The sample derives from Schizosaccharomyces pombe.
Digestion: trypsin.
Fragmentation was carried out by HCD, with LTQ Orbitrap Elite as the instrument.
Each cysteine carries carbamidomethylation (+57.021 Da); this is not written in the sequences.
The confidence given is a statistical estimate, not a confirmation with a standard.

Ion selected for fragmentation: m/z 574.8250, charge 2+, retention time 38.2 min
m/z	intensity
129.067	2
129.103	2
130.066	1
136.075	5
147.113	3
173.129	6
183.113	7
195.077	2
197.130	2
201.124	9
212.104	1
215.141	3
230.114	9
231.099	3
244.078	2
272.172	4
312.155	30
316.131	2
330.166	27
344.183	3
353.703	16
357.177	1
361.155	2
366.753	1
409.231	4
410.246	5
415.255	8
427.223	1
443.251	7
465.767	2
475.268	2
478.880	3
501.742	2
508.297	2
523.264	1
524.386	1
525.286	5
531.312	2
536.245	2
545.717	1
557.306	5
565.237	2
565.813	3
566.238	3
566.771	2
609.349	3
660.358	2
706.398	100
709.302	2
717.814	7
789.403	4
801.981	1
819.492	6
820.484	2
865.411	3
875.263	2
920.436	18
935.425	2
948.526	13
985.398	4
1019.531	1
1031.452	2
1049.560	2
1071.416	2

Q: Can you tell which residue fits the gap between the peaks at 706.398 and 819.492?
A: The two peaks differ by 113.094; this matches leucine or isoleucine (L/I), residue mass 113.084.

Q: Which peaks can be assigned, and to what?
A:
272.172  y2
409.231  y3
508.297  y4
609.349  y5
706.398  y6
353.703  y6^2
819.492  y7
410.246  y7^2
948.526  y8
1049.560  y9
525.286  y9^2
201.124  b2
330.166  b3
443.251  b4
465.767  y8-H2O^2
183.113  b2-H2O
312.155  b3-H2O
173.129  a2
415.255  a4
565.813  parent-H2O^2
231.099  TE internal
344.183  TEI internal

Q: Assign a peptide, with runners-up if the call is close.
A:
  VTEIPTVHPR (confidence 0.99)

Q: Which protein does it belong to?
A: Pre-mRNA-splicing factor brr2 (brr2, Q9UT24), residues 290 to 299.

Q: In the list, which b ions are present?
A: b2, b3 and b4.